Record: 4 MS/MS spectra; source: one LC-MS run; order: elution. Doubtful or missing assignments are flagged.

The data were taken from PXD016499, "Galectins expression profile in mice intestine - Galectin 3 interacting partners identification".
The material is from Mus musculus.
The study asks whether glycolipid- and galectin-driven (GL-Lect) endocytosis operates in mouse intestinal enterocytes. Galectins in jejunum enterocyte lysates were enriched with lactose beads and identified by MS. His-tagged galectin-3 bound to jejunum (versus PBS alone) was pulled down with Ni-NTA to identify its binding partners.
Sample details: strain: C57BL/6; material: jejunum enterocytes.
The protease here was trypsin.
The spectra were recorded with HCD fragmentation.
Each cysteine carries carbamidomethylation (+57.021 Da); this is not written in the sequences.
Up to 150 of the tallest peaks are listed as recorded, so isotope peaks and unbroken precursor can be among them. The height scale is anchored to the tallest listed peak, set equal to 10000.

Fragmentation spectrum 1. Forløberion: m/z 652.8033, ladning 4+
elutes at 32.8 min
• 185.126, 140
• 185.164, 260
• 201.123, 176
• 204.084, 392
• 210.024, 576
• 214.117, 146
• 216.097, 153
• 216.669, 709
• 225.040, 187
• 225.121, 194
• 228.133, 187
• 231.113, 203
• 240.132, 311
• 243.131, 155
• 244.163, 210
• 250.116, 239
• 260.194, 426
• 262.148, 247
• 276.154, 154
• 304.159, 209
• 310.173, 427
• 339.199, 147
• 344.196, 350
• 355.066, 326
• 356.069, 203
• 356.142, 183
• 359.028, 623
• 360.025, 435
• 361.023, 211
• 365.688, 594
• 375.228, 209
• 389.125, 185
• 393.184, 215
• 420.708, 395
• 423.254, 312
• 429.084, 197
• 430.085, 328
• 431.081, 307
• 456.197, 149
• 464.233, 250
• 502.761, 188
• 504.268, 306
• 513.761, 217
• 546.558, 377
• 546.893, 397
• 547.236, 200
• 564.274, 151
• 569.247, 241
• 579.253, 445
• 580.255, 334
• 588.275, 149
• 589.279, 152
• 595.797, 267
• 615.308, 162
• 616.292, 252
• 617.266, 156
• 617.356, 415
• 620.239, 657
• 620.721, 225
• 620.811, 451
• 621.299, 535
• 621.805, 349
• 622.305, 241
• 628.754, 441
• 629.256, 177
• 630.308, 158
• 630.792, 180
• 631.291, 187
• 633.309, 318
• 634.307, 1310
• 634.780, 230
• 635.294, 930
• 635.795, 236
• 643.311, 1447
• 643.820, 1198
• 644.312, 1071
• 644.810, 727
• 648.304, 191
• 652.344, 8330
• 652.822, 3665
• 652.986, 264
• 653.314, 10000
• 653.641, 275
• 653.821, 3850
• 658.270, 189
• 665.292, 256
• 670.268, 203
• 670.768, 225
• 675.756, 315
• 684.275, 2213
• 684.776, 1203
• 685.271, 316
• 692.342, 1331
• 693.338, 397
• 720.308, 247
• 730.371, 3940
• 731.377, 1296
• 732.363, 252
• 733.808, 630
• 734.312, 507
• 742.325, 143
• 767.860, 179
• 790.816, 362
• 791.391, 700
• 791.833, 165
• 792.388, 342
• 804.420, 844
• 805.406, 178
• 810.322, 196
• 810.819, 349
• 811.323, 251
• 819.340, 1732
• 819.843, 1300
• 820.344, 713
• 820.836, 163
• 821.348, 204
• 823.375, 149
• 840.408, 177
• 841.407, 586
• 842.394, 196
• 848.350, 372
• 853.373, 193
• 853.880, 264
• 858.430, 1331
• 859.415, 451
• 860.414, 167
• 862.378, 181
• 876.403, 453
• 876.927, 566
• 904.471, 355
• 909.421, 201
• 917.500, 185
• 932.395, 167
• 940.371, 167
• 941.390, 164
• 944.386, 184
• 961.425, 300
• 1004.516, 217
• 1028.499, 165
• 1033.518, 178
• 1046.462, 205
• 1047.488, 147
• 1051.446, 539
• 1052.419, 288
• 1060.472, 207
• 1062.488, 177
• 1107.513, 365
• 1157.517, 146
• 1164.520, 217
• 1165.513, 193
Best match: none found

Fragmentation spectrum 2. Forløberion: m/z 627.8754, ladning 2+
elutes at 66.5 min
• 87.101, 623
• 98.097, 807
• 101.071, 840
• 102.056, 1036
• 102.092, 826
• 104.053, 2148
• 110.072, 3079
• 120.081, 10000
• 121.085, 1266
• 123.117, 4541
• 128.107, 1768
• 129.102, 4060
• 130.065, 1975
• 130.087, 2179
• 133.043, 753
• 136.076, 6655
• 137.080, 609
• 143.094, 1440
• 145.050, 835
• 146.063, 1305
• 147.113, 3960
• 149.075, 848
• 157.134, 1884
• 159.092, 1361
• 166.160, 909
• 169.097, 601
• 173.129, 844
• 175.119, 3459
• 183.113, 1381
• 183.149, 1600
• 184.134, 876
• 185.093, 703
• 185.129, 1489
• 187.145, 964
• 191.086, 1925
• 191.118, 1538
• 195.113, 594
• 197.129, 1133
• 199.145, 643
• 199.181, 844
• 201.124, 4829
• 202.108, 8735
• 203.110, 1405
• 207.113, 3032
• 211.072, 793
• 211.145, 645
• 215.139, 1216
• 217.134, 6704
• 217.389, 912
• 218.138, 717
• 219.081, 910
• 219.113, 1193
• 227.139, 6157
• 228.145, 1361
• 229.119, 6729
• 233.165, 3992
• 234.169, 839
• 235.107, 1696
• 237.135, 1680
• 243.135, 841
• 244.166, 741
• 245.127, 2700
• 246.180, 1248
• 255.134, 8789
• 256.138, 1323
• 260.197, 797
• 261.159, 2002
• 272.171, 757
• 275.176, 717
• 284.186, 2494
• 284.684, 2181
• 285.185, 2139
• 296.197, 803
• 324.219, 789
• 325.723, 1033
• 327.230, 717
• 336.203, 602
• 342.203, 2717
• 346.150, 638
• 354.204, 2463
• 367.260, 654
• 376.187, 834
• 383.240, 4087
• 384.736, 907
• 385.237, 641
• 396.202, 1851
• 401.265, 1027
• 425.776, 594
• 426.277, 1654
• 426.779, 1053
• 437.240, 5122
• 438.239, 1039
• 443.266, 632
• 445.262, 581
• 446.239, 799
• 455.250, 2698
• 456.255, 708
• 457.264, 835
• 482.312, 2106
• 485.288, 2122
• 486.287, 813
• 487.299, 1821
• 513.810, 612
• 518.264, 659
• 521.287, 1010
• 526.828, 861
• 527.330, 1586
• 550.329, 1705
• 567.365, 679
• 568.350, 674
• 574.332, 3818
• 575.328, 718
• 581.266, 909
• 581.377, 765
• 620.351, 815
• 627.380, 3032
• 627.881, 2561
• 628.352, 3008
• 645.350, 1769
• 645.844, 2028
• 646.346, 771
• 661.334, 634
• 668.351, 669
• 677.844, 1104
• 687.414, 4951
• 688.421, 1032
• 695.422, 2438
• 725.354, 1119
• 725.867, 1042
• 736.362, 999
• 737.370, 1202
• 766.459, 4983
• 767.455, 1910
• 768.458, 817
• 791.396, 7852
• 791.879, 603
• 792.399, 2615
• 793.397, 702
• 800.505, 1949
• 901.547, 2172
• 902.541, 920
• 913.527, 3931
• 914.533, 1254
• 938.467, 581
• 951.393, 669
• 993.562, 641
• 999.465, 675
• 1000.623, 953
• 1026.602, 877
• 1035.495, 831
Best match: [+26.0157]-LDVTILSPSRK
Match probability: 85%
Not ruled out: none in contention
Mods: an acetaldehyde adduct on the N-terminus
Explained peaks:
129.10	y1-H2O
130.09	y1-NH3
147.11	y1
227.14	a2
228.15	a2 M+1
255.13	b2
256.14	b2 M+1
354.20	b3
437.24	b4-H2O
455.25	b4
456.26	b4 M+1
487.30	y4
550.33	b5-H2O
574.33	y5
687.41	y6
688.42	y6 M+1
800.51	y7
901.55	y8
1000.62	y9

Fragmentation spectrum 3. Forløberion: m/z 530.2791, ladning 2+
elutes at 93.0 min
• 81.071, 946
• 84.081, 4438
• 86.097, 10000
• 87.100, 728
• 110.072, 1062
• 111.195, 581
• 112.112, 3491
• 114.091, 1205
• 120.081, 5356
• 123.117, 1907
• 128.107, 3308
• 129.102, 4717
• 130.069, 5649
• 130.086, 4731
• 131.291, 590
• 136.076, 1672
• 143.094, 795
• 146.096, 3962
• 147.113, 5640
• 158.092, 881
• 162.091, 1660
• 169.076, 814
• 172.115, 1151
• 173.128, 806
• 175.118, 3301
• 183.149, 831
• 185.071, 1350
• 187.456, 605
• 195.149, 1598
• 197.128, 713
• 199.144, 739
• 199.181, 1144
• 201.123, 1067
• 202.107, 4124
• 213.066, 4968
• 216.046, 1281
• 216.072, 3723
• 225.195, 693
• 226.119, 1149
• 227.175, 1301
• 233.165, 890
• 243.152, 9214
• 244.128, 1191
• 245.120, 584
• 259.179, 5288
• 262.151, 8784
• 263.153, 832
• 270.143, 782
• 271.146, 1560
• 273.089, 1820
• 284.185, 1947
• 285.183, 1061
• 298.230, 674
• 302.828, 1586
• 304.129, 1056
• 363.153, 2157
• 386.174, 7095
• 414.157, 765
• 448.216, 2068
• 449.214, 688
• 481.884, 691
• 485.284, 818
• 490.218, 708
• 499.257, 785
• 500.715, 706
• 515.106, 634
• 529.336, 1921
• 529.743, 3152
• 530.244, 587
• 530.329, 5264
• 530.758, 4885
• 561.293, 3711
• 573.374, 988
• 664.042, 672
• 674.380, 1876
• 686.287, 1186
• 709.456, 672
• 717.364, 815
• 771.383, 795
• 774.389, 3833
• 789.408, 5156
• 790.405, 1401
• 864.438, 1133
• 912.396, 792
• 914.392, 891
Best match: [+26.0157]-LMDLLADSR
Match probability: 85%
Not ruled out: none in contention
Mods: an acetaldehyde adduct on the N-terminus
Explained peaks:
86.10	imm. L/I
87.10	imm. L/I M+1
112.11	a1
158.09	y1-NH3
175.12	y1
243.15	a2
262.15	y2
263.15	y2 M+1
271.15	b2
386.17	b3
448.22	y4
499.26	b4
561.29	y5
674.38	y6
789.41	y7
790.41	y7 M+1

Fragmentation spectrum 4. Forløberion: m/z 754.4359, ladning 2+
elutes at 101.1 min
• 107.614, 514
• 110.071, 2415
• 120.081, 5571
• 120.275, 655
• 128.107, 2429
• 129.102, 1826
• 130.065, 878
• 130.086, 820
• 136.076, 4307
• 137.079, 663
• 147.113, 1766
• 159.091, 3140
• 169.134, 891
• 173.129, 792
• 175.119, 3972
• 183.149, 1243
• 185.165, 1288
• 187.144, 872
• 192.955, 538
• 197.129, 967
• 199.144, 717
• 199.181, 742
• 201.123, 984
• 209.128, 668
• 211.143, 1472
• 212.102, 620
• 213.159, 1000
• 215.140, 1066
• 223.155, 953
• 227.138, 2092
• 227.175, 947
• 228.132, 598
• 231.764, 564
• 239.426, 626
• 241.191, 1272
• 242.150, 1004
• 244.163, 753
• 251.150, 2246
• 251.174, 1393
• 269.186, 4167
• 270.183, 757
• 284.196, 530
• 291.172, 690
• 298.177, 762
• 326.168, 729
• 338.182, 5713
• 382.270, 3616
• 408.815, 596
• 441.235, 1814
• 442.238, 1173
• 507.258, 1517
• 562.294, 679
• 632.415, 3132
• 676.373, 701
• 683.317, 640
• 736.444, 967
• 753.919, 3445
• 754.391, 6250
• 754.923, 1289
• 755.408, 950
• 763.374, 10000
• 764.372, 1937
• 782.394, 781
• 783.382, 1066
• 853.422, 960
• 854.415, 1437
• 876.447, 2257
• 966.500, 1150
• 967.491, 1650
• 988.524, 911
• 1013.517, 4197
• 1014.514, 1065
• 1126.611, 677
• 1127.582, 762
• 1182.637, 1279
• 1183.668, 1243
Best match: [+42.0106]-LLLIHLPGGVDYR
Match probability: 85%
Not ruled out: none in contention
Mods: acetylation on the N-terminus | Chemical formula: C71H114N18O18
Explained peaks:
110.07	imm. H
128.11	a1
136.08	imm. Y
137.08	imm. Y M+1
175.12	y1
183.15	internal-LP-CO
199.18	internal-LL-CO
211.14	internal-LP
212.10	internal-PGG
223.16	internal-IH-CO
227.18	internal-LL
241.19	a2
251.15	internal-IH
251.17	b2-H2O
269.19	b2
338.18	y2
382.27	b3
507.26	y9²⁺
632.42	b5
763.37	y7
764.37	y7 M+1
1013.52	y9
1014.51	y9 M+1